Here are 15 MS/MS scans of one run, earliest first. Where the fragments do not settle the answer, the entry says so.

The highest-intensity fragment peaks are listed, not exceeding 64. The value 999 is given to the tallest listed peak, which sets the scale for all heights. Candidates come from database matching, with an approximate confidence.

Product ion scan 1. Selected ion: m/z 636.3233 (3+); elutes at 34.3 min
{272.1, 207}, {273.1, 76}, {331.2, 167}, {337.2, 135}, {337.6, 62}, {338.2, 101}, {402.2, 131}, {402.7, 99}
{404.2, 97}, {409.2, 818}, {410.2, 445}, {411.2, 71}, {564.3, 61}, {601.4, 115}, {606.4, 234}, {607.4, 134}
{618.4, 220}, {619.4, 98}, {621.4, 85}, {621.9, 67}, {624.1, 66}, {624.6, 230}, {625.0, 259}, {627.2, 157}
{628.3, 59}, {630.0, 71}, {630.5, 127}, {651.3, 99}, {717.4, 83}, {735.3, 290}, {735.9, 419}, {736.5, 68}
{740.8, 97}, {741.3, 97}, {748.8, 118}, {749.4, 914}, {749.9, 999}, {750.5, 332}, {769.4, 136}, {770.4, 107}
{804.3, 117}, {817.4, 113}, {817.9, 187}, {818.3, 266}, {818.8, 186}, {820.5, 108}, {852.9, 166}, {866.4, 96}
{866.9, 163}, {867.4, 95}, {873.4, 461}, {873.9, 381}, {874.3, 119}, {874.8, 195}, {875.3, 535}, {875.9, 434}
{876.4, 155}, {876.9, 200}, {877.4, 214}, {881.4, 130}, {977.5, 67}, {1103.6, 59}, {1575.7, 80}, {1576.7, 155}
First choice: [TMTpro]-VC[Carbamidomethyl]GQAGPETGQADRR selected as M+1 [90%]
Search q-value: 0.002
Species: Streptomyces formicae
Order taken from the database: P7-E8, T9-D13
Peak assignments: 749.4 b4, 877.4 b6, 331.2 y2, 866.9 b14++, 627.2 y5-H2O, 402.2 y7++, 820.5 b5, 404.2 b1, 621.4 b3, 1575.7 b13, 630.0 parent-H2O+++, 564.3 b2, 1103.6 b8

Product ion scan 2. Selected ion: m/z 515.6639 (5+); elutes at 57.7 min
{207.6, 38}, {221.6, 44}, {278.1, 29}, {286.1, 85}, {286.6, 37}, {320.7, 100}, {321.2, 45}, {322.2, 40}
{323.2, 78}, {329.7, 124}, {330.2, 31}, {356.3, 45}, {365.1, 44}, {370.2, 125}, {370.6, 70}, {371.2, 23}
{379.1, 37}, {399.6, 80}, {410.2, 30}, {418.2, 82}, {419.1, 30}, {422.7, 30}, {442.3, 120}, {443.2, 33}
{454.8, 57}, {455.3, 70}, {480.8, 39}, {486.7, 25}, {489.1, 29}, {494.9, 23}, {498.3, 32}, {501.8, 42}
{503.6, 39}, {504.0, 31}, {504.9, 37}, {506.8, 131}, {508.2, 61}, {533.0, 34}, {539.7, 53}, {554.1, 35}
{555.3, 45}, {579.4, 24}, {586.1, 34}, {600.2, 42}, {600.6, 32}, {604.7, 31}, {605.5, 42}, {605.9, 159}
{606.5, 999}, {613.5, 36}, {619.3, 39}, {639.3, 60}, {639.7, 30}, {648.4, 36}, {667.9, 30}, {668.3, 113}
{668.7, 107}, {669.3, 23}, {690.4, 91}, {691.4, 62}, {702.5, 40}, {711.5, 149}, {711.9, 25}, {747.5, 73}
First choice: [TMTpro]-HESVPVRDELTGETYHWGR selected as M+2 [98%]
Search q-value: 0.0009
Species: Streptomyces formicae
Order taken from the database: V4-H16, W17-R19
Peak assignments: 329.7 b3++, 442.3 b1, 668.3 y17+++ or b9-H2O++, 286.1 b2++, 418.2 y3, 443.2 b1 iso1, 419.1 y3 iso1

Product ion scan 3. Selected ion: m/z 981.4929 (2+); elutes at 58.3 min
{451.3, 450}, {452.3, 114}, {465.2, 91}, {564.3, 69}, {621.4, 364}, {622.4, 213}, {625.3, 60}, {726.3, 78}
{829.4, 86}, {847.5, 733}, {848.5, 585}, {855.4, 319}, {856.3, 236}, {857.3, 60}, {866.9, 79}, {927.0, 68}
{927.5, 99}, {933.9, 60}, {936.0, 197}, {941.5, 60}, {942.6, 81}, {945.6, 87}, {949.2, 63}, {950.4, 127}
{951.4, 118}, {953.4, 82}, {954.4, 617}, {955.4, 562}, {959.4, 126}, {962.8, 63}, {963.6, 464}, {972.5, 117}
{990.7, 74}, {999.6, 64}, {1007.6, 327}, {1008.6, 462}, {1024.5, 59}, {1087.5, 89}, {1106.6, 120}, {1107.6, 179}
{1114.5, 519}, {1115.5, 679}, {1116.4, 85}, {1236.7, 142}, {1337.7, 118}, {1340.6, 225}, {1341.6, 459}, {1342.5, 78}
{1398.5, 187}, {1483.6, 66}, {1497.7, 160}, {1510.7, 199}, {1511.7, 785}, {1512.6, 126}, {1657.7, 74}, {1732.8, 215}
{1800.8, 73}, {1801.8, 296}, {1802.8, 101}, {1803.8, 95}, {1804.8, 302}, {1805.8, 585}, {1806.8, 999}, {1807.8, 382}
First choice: [TMTpro]-C[Carbamidomethyl]C[Carbamidomethyl]TEVC[Carbamidomethyl]PEGIK[TMTpro] selected as M+1 [99%]
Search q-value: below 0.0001
Species: Streptomyces formicae
Order taken from the database: P7-E8
Peak assignments: 847.5 y5, 954.4 b5, 1114.5 b6, 451.3 y1, 621.4 y3, 1007.6 y6, 855.4 b4, 1340.6 b8, 1510.7 b10, 1106.6 y7, 452.3 y1 iso1, 465.2 b1, 726.3 b3, 564.3 y2, 625.3 b2

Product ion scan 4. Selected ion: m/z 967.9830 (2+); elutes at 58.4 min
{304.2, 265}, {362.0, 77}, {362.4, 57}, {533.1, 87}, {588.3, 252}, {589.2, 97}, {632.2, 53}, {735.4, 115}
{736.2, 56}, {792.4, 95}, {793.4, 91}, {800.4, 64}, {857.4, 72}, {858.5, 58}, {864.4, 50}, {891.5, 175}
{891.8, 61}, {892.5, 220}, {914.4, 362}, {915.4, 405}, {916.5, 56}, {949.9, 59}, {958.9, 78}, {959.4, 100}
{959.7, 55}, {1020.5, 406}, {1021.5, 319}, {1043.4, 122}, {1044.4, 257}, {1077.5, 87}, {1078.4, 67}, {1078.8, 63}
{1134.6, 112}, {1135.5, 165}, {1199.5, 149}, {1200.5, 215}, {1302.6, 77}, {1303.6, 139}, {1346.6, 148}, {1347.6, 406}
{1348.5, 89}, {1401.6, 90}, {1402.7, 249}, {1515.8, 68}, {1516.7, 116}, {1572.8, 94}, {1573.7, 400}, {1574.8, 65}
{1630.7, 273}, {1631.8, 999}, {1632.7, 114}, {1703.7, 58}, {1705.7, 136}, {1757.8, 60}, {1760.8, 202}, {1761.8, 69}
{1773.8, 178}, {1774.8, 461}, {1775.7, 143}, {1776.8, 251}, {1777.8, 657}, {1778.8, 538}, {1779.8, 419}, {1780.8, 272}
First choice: [TMTpro]-GPEFGVEGGPAVNDER selected as M+1 [99%]
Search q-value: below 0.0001
Species: Streptomyces formicae
Order taken from the database: P2-E3, P10-A11, E15-R16
Peak assignments: 1020.5 b7, 914.4 y9, 1021.5 b7 iso1, 1630.7 b14, 304.2 y2, 588.3 b3, 891.5 b6, 1199.5 y12, 1346.6 y13, 1043.4 y10, 735.4 b4, 1134.6 b9, 589.2 b3 iso1, 792.4 b5, 1572.8 y15, 1401.6 b12, 533.1 y4, 1077.5 b8, 1302.6 b11, 857.4 y8, 1515.8 b13, 1078.4 b8 iso1, 800.4 y7, 362.4 b1, 632.2 y5

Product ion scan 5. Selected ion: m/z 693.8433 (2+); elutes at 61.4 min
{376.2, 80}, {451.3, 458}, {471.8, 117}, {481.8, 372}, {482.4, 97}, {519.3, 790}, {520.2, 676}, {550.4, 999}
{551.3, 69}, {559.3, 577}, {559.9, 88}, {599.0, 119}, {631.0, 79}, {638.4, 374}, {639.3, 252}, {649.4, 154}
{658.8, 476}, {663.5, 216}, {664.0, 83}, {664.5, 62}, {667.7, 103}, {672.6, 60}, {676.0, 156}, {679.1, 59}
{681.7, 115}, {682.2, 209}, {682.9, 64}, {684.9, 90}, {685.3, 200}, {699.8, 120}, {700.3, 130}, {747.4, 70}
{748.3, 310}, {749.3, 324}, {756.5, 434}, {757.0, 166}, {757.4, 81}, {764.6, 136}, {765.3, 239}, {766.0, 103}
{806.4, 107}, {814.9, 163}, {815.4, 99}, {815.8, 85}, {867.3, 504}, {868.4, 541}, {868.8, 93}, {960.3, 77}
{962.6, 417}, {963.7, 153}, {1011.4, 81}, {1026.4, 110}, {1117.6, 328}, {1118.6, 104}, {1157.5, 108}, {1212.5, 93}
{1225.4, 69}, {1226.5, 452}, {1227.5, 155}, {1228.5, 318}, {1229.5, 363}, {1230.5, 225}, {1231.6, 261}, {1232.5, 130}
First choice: no peptide assigned

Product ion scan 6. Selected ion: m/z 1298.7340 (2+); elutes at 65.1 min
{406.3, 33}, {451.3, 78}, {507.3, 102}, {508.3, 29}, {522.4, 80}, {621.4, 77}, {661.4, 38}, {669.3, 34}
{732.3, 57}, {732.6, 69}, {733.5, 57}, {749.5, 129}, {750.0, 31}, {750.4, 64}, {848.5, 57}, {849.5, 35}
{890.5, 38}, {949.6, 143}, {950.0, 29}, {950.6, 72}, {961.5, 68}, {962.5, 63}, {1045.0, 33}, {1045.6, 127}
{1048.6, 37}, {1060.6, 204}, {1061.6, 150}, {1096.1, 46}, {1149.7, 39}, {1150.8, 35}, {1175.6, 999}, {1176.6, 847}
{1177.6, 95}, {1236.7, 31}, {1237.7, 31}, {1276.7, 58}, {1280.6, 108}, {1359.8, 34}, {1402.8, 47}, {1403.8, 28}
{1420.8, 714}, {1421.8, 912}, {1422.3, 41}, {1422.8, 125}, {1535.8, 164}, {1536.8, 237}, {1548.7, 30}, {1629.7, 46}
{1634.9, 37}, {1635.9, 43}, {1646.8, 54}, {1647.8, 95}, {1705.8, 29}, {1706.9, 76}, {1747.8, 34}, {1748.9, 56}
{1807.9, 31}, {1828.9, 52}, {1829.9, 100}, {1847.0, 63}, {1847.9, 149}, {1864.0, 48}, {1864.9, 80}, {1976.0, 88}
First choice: [TMTpro]-TTPGAGTAVDPSSTVTVQVAK[TMTpro] selected as M+1 [98%]
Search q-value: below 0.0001
Species: Streptomyces formicae
Order taken from the database: P3-G4, G6-T7, P11-S12
Peak assignments: 1175.6 b10, 1176.6 b10 iso1, 1420.8 y11, 1060.6 b9, 1535.8 y12, 1061.6 b9 iso1, 949.6 y6, 749.5 y4, 1045.6 y19++, 507.3 b2, 1829.9 b17-NH3, 522.4 y2, 451.3 y1, 621.4 y3, 961.5 b8, 848.5 y5, 732.3 b5, 1646.8 b15, 1828.9 b17-H2O, 1864.0 y16, 1402.8 y11-H2O, 1635.9 y13 iso1, 1149.7 y8, 890.5 b7, 661.4 b4, 1634.9 y13, 1048.6 y7, 849.5 y5 iso1, 1150.8 y8 iso1, 1359.8 b12, 1747.8 b16, 406.3 b1, 1236.7 y9, 1237.7 y9 iso1, 508.3 b2 iso1

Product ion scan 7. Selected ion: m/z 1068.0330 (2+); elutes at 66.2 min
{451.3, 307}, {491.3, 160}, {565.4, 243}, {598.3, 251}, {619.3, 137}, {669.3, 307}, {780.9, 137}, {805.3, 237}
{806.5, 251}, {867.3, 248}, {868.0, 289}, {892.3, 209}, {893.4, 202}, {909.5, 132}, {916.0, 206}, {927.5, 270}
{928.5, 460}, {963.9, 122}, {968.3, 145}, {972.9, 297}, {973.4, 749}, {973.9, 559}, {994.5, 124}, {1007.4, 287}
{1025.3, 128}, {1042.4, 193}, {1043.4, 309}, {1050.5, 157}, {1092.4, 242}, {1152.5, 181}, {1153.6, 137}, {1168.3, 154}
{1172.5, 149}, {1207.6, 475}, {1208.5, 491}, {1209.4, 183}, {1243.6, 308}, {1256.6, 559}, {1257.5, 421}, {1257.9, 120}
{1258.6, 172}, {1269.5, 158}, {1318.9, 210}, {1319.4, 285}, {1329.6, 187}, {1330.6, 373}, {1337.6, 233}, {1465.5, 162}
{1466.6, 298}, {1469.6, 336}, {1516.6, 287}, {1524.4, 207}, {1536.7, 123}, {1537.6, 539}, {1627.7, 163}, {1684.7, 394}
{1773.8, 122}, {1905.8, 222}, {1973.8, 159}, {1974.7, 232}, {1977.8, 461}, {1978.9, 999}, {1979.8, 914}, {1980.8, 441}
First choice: [TMTpro]-GEQWSAEDEEAFK[TMTpro] selected as M+1 [99%]
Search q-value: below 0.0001
Species: Streptomyces formicae
Order taken from the database: G1-E2, A6-E7
Peak assignments: 1207.6 b8, 451.3 y1, 669.3 y3, 927.5 y5, 598.3 y2, 1092.4 b7, 805.3 b4, 892.3 b5, 1042.4 y6, 1329.6 y9, 1465.5 b10, 491.3 b2, 619.3 b3, 909.5 y5-H2O, 1536.7 b11

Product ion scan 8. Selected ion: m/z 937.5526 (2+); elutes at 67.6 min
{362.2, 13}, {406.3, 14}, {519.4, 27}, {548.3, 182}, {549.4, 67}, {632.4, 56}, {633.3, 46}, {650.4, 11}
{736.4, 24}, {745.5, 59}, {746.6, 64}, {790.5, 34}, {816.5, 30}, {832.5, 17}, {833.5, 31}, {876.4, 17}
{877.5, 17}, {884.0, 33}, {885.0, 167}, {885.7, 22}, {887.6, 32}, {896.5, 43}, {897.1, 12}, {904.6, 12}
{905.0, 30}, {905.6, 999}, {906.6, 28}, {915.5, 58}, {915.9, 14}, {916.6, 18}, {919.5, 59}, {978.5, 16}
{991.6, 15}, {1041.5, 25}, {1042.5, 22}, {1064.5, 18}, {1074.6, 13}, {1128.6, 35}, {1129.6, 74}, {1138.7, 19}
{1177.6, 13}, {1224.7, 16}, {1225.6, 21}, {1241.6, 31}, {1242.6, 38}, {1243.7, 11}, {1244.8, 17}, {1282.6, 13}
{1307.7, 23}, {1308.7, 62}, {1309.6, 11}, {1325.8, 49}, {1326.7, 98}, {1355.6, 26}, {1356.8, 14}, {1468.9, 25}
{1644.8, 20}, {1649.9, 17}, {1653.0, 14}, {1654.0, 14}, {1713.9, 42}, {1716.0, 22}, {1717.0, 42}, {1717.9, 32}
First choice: [TMTpro]-TIILSTGM[Oxidation]STPK[TMTpro] selected as M+1 [99%]
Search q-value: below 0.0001
Species: Streptomyces formicae
Order taken from the database: T6-M8, S9-T10, P11-K12
Peak assignments: 905.6 a6, 548.3 y2, 549.4 y2 iso1, 1308.7 b10-NH3, 745.5 b4, 915.5 b6-H2O, 1325.8 b10, 1128.6 y8, 1241.6 y9, 519.4 b2, 1041.5 y7, 736.4 y4, 1307.7 b10-H2O, 832.5 b5, 406.3 b1, 1309.6 b10-NH3 iso1

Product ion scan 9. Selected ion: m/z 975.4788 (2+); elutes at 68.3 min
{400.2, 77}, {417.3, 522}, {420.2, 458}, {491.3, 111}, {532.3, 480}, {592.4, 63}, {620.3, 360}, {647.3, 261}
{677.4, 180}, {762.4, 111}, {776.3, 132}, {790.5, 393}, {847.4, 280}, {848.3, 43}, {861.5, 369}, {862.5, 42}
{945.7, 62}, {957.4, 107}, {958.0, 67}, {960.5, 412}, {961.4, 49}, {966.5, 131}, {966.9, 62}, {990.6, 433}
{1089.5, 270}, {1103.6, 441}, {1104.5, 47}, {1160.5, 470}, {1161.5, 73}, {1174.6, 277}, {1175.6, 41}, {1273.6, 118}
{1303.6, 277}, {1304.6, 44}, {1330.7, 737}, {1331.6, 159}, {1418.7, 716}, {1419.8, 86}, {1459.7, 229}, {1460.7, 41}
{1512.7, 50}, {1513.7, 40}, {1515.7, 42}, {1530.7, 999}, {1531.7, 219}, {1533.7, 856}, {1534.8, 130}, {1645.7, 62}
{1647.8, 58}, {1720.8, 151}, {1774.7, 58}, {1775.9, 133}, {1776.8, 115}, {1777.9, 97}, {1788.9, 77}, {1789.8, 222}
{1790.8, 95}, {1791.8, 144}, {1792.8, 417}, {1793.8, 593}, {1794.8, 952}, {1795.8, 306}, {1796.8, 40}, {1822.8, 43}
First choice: [TMTpro]-DAEGLAELAEDDNGAR [90%]
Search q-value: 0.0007
Species: Streptomyces formicae
Order taken from the database: G14-A15
Peak assignments: 1530.7 y15, 1533.7 b12, 1330.7 y13, 1418.7 b11, 417.3 y4, 532.3 y5, 1160.5 y11, 420.2 b1, 1103.6 b8, 990.6 b7, 960.5 y9, 790.5 b5, 861.5 b6, 620.3 b3, 847.4 y8, 1174.6 b9, 1303.6 b10, 1089.5 y10, 647.3 y6, 1459.7 y14, 1531.7 y15 iso1, 677.4 b4, 1331.6 y13 iso1, 1775.9 b15, 776.3 y7, 966.5 parent-H2O++, 1534.8 b12 iso1, 1273.6 y12, 1776.8 b15 iso1, 491.3 b2, 762.4 a5, 1419.8 b11 iso1, 400.2 y4-NH3, 1161.5 y11 iso1, 592.4 a3, 1647.8 b13, 1512.7 y15-H2O, 961.4 y9 iso1, 1104.5 b8 iso1, 1304.6 b10 iso1, 848.3 y8 iso1, 862.5 b6 iso1, 1515.7 b12-H2O, 1460.7 y14 iso1, 1175.6 b9 iso1

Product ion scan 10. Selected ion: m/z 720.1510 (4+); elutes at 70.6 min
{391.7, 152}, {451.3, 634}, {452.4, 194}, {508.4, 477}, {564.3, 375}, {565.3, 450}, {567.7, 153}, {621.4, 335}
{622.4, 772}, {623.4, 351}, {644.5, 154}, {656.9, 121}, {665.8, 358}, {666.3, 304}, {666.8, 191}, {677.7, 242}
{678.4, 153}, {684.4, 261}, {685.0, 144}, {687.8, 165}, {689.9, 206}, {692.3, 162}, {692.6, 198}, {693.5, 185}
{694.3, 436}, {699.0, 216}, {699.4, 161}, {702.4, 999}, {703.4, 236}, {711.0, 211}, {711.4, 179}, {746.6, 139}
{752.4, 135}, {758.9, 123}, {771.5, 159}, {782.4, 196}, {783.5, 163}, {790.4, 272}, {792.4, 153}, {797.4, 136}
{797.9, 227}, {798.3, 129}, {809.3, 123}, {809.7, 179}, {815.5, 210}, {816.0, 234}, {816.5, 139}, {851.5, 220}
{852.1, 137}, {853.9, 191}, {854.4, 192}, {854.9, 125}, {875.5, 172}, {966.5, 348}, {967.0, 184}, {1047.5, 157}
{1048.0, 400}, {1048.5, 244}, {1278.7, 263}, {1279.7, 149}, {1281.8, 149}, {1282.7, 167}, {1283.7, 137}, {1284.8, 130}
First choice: [TMTpro]-VLGQPVK[TMTpro]GELADDYC[Carbamidomethyl]GGGK[TMTpro] selected as M+2 [99%]
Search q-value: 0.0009
Species: Streptomyces formicae
Order taken from the database: V1-Q4, P5-K7, A11-D13
Peak assignments: 702.4 b4, 622.4 y4, 451.3 y1, 508.4 y2, 565.3 y3, 694.3 b8++, 1048.0 b14++, 665.8 b7++, 623.4 y4 iso1, 966.5 b13++, 684.4 b4-H2O, 703.4 b4 iso1, 816.0 b10++, 782.4 y5, 452.4 y1 iso1, 391.7 y5++, 758.9 b9++

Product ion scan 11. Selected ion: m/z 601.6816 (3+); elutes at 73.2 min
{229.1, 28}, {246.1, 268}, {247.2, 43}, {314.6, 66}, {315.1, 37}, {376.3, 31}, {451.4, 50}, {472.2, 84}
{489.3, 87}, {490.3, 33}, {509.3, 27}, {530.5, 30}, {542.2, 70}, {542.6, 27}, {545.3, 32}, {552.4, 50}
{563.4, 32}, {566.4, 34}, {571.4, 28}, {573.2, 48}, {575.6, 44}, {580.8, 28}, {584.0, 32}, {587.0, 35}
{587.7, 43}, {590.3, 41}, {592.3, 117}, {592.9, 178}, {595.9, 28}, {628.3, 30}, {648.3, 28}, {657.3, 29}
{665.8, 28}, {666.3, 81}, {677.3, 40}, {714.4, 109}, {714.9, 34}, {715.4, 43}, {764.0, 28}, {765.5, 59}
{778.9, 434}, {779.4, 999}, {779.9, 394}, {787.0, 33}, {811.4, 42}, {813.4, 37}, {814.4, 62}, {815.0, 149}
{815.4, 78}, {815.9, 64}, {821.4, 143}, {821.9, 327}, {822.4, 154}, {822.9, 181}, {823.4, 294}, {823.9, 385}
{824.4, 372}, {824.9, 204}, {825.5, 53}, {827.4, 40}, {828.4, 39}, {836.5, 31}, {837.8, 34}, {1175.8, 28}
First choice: [TMTpro]-ALPQIFAERPEAR selected as M+1 [99%]
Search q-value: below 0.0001
Species: Streptomyces formicae
Order taken from the database: P3-I5, F6-E8, P10-E11
Peak assignments: 779.4 b11++, 246.1 y2, 815.0 b12++, 714.4 b4 or b10++, 489.3 b2, 472.2 y4, 666.3 b9++, 827.4 b5, 490.3 b2 iso1, 376.3 b1, 628.3 y5, 229.1 y2-NH3

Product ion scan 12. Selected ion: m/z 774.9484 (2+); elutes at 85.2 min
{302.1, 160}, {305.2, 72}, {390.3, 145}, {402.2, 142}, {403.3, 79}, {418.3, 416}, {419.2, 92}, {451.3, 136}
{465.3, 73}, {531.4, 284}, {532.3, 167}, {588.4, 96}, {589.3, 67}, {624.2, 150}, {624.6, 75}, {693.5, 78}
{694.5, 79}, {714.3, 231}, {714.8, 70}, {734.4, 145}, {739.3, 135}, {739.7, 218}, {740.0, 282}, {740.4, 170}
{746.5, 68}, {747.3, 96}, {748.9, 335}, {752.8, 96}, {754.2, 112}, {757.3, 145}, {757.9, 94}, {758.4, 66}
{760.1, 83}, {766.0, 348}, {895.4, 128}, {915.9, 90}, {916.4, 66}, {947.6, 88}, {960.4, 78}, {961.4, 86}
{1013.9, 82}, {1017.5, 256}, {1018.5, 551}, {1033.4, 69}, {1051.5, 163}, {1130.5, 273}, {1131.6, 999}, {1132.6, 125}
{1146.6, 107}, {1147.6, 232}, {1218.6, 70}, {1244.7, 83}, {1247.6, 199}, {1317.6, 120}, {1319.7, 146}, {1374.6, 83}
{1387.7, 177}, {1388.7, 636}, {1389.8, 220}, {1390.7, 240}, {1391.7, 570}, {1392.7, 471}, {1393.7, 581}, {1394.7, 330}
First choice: [TMTpro]-ILGWTAAEAVGR selected as M+1 [50%]; or anything else [50%]
Peak assignments: 418.3 b1, 531.4 b2 or y5, 1130.5 y11, 1017.5 y10, 390.3 a1, 402.2 y4, 1146.6 b8, 588.4 b3, 419.2 b1 iso1, 960.4 y9, 746.5 a4

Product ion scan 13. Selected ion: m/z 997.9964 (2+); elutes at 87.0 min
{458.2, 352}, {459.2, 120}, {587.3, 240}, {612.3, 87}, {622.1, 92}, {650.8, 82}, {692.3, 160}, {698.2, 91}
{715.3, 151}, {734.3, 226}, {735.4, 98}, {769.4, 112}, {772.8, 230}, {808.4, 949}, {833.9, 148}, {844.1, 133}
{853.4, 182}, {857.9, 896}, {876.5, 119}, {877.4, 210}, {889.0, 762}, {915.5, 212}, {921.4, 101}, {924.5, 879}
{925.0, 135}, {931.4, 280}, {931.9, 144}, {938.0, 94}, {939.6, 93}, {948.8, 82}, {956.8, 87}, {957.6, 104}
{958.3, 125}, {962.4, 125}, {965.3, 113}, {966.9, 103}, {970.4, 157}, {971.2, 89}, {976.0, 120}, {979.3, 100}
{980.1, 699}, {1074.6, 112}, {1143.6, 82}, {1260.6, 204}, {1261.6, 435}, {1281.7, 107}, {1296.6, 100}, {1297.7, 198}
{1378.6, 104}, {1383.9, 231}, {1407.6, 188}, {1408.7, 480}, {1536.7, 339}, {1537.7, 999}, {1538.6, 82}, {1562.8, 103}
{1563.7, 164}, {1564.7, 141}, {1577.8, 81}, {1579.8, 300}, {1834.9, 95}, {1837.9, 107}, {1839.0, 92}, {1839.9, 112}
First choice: [TMTpro]-Q[Deamidated]ALSDGPTWFEPAAAE [40%]; or [TMTpro]-QALSDGPTWFEPAAAE selected as M+1 [25%]; or anything else [35%]
The extra dalton could be deamidation or an isotope peak.
Peak assignments (best match): 1537.7 b11, 1408.7 b10, 1261.6 b9, 458.2 y5, 587.3 y6, 734.3 y7, 877.4 b6, 459.2 y5 iso1, 957.6 b7-NH3, 735.4 y7 iso1, 1538.6 b11 iso1

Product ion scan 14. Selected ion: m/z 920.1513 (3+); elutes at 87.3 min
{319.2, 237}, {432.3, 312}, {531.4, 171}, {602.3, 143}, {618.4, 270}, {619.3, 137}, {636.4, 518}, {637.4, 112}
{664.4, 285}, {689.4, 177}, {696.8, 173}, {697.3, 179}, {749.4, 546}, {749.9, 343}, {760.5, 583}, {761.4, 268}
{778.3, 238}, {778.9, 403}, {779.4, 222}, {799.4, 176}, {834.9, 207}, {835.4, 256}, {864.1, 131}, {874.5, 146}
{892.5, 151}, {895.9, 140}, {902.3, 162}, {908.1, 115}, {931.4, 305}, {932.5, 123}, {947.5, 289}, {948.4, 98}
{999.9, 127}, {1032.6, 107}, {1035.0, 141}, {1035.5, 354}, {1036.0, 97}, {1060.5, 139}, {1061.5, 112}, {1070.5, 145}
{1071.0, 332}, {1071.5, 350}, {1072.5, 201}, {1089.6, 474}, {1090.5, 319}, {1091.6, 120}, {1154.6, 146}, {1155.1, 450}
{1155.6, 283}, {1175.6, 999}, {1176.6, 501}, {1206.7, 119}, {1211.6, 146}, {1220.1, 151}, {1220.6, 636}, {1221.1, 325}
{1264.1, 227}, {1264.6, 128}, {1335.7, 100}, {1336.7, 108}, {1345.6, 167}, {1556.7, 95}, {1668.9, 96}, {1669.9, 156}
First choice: [TMTpro]-LLTGAPEGYEGYLGTGNAASVISGR selected as M+1 [99%]
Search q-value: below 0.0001
Species: Streptomyces formicae
Order taken from the database: L1-Y9, N17-A18, S20-V21, G24-R25
Peak assignments: 1220.6 b22++, 760.5 y8 or b5, 1089.6 y12, 778.9 b12++, 1071.0 b19++, 1090.5 y12 iso1, 432.3 y4, 931.4 y10, 618.4 y6, 319.2 y3, 1264.1 b23++, 834.9 b13++, 689.4 y7, 696.8 b11++, 531.4 y5 or b2, 874.5 y9, 1154.6 b21-H2O++, 602.3 y13++, 1035.0 y21++ or b18++, 619.3 y6 iso1, 999.9 y20++ or b17++, 932.5 y10 iso1, 1206.7 b9, 1032.6 y11, 1335.7 b10, 1668.9 b13

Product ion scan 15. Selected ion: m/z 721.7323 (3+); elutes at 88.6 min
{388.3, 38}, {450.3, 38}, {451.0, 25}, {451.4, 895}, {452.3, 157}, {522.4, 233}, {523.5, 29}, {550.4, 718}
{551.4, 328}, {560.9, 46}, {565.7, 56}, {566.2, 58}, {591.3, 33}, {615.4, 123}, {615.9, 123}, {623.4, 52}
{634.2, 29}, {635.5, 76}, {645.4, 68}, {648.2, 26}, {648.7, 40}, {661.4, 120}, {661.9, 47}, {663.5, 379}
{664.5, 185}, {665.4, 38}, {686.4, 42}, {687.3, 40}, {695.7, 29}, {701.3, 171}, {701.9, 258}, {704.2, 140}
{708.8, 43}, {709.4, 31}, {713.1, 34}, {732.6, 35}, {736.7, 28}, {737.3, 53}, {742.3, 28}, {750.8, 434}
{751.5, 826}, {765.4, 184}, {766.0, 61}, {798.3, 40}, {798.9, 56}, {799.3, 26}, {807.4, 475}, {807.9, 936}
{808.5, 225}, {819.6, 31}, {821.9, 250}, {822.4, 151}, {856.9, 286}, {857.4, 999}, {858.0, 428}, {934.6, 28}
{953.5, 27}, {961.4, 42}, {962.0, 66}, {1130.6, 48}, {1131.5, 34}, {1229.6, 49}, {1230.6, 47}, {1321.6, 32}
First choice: [TMTpro]-YFN[Deamidated]DGDIVDGVIVK[TMTpro] [85%]; or anything else [15%]
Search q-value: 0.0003
Order taken from the database: Y1-I7
Peak assignments: 857.4 b13++, 451.4 y1, 550.4 y2, 807.4 b12++, 750.8 b11++, 663.5 y3, 551.4 y2 iso1, 664.5 y3 iso1, 701.3 b10++, 452.3 y1 iso1, 615.4 b2 or b8++, 1229.6 b8, 1130.6 b7, 1230.6 b8 iso1, 1131.5 b7 iso1, 819.6 y5, 934.6 y6

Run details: Biological source: Streptomyces formicae. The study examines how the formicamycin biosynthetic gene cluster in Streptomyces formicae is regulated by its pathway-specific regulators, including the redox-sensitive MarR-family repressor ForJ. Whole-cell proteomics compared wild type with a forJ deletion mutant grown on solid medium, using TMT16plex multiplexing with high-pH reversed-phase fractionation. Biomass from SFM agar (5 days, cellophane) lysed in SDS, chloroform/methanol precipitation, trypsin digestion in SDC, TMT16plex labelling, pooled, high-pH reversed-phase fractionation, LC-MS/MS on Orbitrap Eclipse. Sample conditions: material: whole-cell biomass; medium: SFM agar; time: 5 days growth. The peptides result from digestion with trypsin. Spectra were recorded on Orbitrap Eclipse using CID fragmentation. Low-resolution MS/MS; allow 0.5 m/z on fragment masses.